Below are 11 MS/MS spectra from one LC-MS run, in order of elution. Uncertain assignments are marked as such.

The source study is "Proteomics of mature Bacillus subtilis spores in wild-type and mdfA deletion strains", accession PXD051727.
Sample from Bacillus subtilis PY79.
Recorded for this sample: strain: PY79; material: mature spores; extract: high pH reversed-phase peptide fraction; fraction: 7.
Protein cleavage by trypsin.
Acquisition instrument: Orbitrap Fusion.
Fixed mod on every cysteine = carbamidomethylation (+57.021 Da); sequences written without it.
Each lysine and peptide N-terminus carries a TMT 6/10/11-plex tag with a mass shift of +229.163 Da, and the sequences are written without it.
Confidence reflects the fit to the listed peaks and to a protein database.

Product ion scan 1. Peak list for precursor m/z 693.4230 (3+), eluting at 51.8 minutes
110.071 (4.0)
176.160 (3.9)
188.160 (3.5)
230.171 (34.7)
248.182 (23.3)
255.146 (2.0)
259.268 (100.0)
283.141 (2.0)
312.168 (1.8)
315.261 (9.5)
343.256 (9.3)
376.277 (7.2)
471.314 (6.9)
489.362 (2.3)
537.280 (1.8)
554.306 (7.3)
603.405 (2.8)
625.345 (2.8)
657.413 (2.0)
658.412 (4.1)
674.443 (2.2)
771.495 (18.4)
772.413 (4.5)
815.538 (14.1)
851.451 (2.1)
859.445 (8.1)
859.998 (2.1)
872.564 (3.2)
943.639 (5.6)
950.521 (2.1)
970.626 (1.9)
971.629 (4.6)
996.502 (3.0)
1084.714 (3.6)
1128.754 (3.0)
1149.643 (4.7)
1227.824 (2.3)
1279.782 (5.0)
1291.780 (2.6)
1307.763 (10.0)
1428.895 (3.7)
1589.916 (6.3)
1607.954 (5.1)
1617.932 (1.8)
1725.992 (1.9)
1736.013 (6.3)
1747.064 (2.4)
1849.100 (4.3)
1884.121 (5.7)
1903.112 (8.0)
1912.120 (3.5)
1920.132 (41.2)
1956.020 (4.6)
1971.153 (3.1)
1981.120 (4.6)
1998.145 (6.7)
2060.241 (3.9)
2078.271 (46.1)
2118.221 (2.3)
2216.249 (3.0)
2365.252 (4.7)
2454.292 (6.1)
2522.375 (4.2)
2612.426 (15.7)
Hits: none found

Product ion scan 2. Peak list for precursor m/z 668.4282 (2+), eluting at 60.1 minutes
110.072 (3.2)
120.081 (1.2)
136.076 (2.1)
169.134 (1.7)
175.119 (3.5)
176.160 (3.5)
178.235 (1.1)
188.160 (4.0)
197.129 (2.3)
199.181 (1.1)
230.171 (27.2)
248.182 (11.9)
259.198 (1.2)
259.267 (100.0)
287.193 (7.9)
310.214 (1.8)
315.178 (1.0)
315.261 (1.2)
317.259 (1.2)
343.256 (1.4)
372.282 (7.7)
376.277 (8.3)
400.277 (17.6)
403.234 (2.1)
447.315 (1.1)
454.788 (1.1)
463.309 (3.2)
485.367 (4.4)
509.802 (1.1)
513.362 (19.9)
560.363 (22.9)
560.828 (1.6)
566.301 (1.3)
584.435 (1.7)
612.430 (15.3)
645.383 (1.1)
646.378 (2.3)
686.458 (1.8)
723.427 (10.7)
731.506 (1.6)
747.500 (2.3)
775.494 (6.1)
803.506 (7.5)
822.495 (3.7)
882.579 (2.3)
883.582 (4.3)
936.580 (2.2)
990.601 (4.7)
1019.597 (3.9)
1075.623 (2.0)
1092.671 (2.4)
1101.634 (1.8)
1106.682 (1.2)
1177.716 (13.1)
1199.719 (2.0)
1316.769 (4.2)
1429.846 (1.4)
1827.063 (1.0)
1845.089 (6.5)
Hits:
1. GLIVYPSK at M+1 (99%)
Monoisotopic mass: 1333.8375 Da
Backbone bonds with an ion: 7 of 7
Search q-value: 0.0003
Source protein: Uncharacterized aminotransferase YodT (yodT, O34662)
Protein positions: 392-399
Protein's organism: Bacillus subtilis
Explained peaks:
136.076 Imm-Y
230.171 intact tag
259.198 a1
287.193 b1
372.282 a2
376.277 y1
400.277 b2
403.234 y5-NH3++
463.309 y2
485.367 a3
513.362 b3
560.363 y3
584.435 a4
612.430 b4
723.427 y4
747.500 a5
775.494 b5
822.495 y5

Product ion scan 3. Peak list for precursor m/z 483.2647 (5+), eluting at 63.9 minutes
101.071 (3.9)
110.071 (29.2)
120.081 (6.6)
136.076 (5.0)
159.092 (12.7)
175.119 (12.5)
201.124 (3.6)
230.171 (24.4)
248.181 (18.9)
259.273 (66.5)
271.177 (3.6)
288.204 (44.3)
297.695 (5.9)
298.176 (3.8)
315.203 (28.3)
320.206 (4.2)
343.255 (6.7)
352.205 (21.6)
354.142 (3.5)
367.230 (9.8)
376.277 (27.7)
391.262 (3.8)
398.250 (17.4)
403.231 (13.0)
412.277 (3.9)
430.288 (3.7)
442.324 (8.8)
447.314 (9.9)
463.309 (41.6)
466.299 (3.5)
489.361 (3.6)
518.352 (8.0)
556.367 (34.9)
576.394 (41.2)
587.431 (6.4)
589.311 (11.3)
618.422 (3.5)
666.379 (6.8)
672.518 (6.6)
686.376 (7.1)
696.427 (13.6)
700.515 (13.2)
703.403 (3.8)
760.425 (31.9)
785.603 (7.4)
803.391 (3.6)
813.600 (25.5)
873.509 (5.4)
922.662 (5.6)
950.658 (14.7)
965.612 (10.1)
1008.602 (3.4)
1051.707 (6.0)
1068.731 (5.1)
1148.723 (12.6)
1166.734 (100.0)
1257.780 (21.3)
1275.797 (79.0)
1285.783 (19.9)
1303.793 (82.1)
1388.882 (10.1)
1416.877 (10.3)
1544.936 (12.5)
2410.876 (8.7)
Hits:
1. KLLHTDHIQM(ox)MWDLR at M+1 (60%)
2. KLLHTDHIQMM(ox)WDLR at M+1 (25%)
3. KLLHTDHIQ(deam)M(ox)MWDLR (5%)
Source protein: 5-amino-6-(5-phospho-D-ribitylamino)uracil phosphatase YcsE (ycsE, P42962)
Protein positions: 89-103
Protein's organism: Bacillus subtilis
Explained peaks for the leading candidate:
101.071 Imm-Q
110.071 Imm-H
159.092 Imm-W
175.119 y1
230.171 intact tag
271.177 y2-NH3
288.204 y2
354.142 int. HTD
403.231 y3
587.431 b1
589.311 y4
672.518 a2
700.515 b2
785.603 a3
803.391 y6-CH4SO
813.600 b3
922.662 a4
950.658 b4
1051.707 b5
1148.723 b6-H2O
1166.734 b6
1275.797 a7
1285.783 b7-H2O
1303.793 b7
1388.882 a8
1416.877 b8
1544.936 b9

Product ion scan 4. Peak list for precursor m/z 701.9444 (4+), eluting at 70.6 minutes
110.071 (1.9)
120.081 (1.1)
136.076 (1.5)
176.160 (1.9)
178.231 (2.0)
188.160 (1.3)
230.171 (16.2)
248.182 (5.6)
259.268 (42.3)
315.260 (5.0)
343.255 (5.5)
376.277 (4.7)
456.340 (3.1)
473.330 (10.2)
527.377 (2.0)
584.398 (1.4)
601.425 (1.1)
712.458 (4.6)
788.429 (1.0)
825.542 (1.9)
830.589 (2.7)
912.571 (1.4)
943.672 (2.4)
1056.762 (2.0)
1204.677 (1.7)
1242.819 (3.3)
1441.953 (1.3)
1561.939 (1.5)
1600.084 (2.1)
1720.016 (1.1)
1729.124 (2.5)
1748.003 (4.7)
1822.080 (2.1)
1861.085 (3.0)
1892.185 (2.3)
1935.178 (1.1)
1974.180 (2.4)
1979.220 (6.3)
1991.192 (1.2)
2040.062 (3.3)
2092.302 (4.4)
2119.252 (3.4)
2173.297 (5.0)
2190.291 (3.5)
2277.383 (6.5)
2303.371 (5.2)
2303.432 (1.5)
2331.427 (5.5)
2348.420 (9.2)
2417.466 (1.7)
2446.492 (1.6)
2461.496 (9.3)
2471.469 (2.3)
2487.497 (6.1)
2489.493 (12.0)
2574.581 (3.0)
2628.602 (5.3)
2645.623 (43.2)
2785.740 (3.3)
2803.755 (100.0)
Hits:
1. IIAGQLSYEKGEIIKPK at M+1 (99%)
Monoisotopic mass: 2802.7394 Da
Backbone bonds with an ion: 15 of 16
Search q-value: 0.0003
Source protein: Putative ATP-binding protein YdiF (ydiF, O05519)
Protein positions: 48-64
Protein's organism: Bacillus subtilis
Explained peaks:
136.076 Imm-Y
230.171 intact tag
315.260 a1
343.255 b1
376.277 y1
456.340 b2
473.330 y2
527.377 b3
584.398 b4
712.458 b5
825.542 b6
830.589 y3
912.571 b7
943.672 y4
1056.762 y5
1204.677 b9
1242.819 y7
1561.939 b10
1600.084 y8
1720.016 a12
1729.124 y9
1748.003 b12
1861.085 b13
1892.185 y10
1974.180 b14
1979.220 y11
2092.302 y12
2277.383 y14
2303.432 a15
2331.427 b15
2348.420 y15
2461.496 y16
2803.755 prec

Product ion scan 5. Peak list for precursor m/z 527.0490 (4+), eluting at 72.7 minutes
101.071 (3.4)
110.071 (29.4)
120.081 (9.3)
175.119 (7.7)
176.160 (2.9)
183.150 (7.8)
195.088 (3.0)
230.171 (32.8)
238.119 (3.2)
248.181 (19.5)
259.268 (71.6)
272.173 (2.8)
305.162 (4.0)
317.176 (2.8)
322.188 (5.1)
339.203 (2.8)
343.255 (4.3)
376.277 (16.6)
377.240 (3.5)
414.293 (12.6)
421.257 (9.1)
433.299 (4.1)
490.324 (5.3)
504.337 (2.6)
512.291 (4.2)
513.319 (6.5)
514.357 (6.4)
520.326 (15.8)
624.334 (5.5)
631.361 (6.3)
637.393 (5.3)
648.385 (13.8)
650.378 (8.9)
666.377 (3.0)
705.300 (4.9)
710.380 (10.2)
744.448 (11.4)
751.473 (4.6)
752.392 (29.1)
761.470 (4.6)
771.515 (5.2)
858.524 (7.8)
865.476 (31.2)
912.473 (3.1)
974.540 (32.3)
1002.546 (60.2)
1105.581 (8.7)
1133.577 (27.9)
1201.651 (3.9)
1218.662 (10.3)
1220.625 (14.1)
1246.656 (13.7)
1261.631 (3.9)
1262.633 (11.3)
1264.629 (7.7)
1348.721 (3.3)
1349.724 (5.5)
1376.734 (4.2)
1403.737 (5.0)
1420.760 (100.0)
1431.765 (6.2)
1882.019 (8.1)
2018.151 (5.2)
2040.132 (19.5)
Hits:
1. EQHQIHMIPLQVVFR at M+1 (99%)
Monoisotopic mass: 2103.1614 Da
Backbone bonds with an ion: 11 of 14
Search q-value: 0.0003
Source protein: Protein DegV (degV, P32436)
Protein positions: 19-33
Protein's organism: Bacillus subtilis
Explained peaks:
101.071 Imm-Q
110.071 Imm-H
120.081 Imm-F
175.119 y1
230.171 intact tag
305.162 y2-NH3
322.188 y2
339.203 int. PLQ
421.257 y3
520.326 y4
624.334 b3
631.361 y5-NH3
648.385 y5
744.448 y6-NH3
752.392 b4
761.470 y6
858.524 y7
865.476 b5
1105.581 a7
1133.577 b7
1218.662 a8
1246.656 b8

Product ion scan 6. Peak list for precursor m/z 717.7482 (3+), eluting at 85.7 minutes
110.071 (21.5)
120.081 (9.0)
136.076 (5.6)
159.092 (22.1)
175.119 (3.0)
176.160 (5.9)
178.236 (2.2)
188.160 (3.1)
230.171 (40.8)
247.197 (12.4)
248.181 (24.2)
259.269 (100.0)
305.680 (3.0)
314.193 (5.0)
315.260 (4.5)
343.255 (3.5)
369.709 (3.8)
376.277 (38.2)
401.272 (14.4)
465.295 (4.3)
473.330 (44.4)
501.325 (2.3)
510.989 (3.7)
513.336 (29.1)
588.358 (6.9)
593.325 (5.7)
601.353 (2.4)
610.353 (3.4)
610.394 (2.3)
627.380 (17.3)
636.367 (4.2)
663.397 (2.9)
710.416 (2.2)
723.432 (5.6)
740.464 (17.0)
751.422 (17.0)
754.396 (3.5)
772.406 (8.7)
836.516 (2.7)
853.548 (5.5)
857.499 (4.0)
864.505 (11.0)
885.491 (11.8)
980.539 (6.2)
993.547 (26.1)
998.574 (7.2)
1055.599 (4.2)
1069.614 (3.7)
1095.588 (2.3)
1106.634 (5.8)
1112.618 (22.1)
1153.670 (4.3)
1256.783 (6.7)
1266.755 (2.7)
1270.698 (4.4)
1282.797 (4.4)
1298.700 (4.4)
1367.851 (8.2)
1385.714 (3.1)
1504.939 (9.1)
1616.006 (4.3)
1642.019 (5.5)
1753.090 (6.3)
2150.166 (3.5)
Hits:
1. TGLSYIEITSFVHPK at M+1 (99%)
Monoisotopic mass: 2149.2189 Da
Backbone bonds with an ion: 9 of 14
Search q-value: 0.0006
Source protein: Hydroxymethylglutaryl-CoA lyase YngG (yngG, O34873)
Protein positions: 40-54
Protein's organism: Bacillus subtilis
Explained peaks:
110.071 Imm-H
120.081 Imm-F
136.076 Imm-Y
230.171 intact tag
376.277 y1
473.330 y2
501.325 b3
588.358 b4
610.394 y3
751.422 b5
836.516 a6
864.505 b6
993.547 b7
1106.634 b8

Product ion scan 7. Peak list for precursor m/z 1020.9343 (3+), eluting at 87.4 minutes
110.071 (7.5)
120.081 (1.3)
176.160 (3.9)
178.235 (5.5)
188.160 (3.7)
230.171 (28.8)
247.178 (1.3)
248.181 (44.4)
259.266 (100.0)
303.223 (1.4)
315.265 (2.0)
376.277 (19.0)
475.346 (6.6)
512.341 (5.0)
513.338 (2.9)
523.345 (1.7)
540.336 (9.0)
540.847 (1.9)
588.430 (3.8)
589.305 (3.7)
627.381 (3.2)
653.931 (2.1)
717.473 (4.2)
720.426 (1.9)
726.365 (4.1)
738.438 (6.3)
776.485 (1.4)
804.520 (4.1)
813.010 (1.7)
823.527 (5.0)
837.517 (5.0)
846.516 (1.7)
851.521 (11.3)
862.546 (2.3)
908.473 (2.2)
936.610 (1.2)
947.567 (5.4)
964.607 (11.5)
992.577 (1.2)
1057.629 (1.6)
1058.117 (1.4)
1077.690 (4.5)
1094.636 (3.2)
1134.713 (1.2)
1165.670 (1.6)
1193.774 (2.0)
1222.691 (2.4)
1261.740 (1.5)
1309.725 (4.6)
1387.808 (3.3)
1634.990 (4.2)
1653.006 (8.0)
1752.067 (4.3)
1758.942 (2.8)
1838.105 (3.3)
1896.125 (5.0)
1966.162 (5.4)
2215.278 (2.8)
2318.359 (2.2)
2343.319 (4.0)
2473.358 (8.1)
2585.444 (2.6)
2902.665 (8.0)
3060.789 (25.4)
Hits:
1. Q(-nh3)AKPTILIGTSTVSGAFTEEIVK (70%)
2. another sequence or form (30%)
Explained peaks:
120.081 Imm-F
230.171 intact tag
376.277 y1
475.346 y2
540.847 b6++
588.430 y3
653.931 b8++
717.473 y4
776.485 b11++
846.516 y5
947.567 y6
1057.629 b17++
1094.636 y7
1165.670 y8
1193.774 b7
1222.691 y9
1309.725 y10
1634.990 b12-H2O
1653.006 b12
1752.067 b13
1896.125 b15
2215.278 b18
2473.358 b20
3060.789 prec

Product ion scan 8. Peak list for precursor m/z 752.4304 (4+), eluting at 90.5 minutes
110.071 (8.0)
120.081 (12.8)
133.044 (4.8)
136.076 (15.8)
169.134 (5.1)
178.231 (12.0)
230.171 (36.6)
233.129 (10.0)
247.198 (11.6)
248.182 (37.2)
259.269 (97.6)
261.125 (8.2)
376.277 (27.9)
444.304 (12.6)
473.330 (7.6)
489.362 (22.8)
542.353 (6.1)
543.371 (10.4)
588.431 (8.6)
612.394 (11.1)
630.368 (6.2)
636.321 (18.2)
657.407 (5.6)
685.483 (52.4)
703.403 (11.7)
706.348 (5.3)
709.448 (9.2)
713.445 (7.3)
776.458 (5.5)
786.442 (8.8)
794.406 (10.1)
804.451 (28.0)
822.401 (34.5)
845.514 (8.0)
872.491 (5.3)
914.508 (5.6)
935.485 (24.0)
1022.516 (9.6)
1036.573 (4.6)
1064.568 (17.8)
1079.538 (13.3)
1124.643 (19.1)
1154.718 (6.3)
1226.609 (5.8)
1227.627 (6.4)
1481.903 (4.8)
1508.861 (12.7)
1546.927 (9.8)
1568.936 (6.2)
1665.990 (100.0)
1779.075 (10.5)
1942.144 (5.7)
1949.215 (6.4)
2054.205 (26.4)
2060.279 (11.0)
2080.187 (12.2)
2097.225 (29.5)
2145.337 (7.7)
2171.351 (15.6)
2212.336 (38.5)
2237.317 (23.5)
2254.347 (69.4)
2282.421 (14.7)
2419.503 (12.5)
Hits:
1. LTVCTPYYIPSKPLQEALINAR at M+1 (99%)
Monoisotopic mass: 3004.6825 Da
Backbone bonds with an ion: 13 of 21
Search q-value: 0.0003
Source protein: Minor cardiolipin synthase ClsB (clsB, P45865)
Protein positions: 249-270
Protein's organism: Bacillus subtilis
Explained peaks:
133.044 Imm-C(cam)
136.076 Imm-Y
230.171 intact tag
444.304 b2
542.353 int. PSK
543.371 b3
657.407 y6
703.403 b4
776.458 y12-NH3++
786.442 y7
804.451 b5
914.508 y8
1036.573 a7
1064.568 b7
1124.643 y10
1227.627 b8
1481.903 y11
1568.936 y12
1665.990 y13
1779.075 y14
1942.144 y15

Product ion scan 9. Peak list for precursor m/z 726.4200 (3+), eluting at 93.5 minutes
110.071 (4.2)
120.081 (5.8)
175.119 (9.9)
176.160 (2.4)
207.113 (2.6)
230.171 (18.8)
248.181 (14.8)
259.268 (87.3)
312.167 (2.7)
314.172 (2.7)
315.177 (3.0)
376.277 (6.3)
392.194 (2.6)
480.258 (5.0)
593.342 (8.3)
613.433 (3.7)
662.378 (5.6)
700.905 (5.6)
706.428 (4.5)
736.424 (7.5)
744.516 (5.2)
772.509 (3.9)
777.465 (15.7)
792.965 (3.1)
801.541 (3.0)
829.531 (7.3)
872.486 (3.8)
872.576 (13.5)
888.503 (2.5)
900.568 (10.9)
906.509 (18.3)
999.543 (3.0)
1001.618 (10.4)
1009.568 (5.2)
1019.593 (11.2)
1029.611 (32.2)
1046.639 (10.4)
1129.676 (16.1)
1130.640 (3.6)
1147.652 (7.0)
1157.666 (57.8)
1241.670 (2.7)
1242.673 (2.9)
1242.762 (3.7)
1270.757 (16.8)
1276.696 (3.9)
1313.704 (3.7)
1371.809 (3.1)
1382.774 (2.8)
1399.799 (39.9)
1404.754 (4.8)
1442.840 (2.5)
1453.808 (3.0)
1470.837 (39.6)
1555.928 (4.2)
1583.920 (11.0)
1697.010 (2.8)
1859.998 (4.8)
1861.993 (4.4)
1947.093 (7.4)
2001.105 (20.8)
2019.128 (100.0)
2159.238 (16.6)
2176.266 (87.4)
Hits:
1. GKQGAEQIEAILASFR at M+1 (99%)
Monoisotopic mass: 2175.2417 Da
Backbone bonds with an ion: 11 of 15
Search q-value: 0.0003
Source protein: Phosphoglucomutase (pgcA, P18159)
Protein positions: 465-480
Protein's organism: Bacillus subtilis
Explained peaks:
120.081 Imm-F
175.119 y1
230.171 intact tag
314.172 int. IEA
392.194 y3-NH3
480.258 y4
593.342 y5
706.428 y6
744.516 a3
772.509 b3
777.465 y7
801.541 a4
829.531 b4
872.576 a5
888.503 y8-H2O
900.568 b5
906.509 y8
1001.618 a6
1019.593 y9
1029.611 b6
1129.676 a7
1147.652 y10
1157.666 b7
1242.762 a8
1270.757 b8
1276.696 y11
1371.809 a9
1382.774 b9-NH3
1399.799 b9
1404.754 y13
1442.840 a10
1453.808 b10-NH3
1470.837 b10
1555.928 a11
1583.920 b11
1697.010 b12
2176.266 prec

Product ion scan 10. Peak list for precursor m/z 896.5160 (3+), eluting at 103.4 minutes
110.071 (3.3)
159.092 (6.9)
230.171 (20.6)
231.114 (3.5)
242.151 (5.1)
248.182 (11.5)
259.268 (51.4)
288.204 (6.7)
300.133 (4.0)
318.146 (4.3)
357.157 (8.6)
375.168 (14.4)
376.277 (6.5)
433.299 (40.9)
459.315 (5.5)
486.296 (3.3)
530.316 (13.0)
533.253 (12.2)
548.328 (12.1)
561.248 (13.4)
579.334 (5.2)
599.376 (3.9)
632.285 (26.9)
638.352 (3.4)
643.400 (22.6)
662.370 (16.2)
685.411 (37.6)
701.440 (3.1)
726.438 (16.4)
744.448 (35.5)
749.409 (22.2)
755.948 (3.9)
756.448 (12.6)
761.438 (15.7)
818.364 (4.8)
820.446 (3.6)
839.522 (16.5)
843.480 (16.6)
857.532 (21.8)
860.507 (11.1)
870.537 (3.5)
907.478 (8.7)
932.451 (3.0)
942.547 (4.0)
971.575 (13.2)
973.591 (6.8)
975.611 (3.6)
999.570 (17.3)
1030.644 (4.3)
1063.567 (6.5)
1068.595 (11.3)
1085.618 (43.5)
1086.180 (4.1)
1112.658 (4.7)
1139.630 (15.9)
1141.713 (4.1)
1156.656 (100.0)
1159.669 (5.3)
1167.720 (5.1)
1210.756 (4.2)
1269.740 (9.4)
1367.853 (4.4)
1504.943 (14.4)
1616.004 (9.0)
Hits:
1. ATQITLNNALQLIGVSAPEKM(ox) at M+1 (80%)
2. ATQITLNNALQLIGVSAP(ox)EKM at M+1 (20%)
The doubt is over which residue is modified.
Source protein: Arginine--tRNA ligase (argS, P46906)
Protein positions: 536-556
Protein's organism: Bacillus subtilis
Explained peaks for the leading candidate:
230.171 intact tag
242.151 int. QI
300.133 int. NNA
459.315 y2-CH4SO
530.316 b3
643.400 b4
685.411 y4-CH4SO
726.438 b5-H2O
744.448 b5
749.409 y4
756.448 y5-CH4SO
820.446 y5
839.522 b6-H2O
843.480 y6-CH4SO
857.532 b6
907.478 y6
942.547 y7-CH4SO
971.575 b7
999.570 y8-CH4SO
1063.567 y8
1068.595 b8-NH3
1085.618 b8
1112.658 y9-CH4SO
1139.630 b9-NH3
1156.656 b9
1269.740 b10

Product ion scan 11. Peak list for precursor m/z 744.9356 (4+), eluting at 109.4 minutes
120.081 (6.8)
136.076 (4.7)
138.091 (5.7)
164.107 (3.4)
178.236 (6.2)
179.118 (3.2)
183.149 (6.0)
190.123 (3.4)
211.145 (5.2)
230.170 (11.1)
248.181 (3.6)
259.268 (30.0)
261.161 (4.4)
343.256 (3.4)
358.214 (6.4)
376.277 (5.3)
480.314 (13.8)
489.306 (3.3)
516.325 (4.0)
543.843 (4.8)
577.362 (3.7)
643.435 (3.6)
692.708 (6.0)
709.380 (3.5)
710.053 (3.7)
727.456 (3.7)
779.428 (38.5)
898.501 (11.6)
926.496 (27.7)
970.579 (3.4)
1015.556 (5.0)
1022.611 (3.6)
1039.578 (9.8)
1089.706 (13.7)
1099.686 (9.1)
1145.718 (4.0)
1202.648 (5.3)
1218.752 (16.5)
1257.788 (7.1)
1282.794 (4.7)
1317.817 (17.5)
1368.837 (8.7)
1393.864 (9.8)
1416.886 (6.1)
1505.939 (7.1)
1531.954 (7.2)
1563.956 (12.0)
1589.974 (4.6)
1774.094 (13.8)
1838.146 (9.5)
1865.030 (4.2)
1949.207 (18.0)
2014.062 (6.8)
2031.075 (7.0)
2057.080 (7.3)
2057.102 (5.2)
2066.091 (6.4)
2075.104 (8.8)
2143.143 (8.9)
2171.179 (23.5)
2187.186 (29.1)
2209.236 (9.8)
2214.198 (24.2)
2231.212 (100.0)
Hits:
1. LHPSDFIYPIFVVEGLEGKK at M+1 (99%)
Monoisotopic mass: 2974.7141 Da
Backbone bonds with an ion: 13 of 19
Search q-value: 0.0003
Source protein: Delta-aminolevulinic acid dehydratase (hemB, P30950)
Protein positions: 26-45
Protein's organism: Bacillus subtilis
Explained peaks:
120.081 Imm-F
136.076 Imm-Y
230.170 intact tag
343.256 b1
358.214 int. PIF
376.277 y1
480.314 b2
577.362 b3
779.428 b5
898.501 a6
926.496 b6
1039.578 b7
1089.706 y6
1202.648 b8
1218.752 y7
1317.817 y8
1416.886 y9
1563.956 y10
1774.094 y12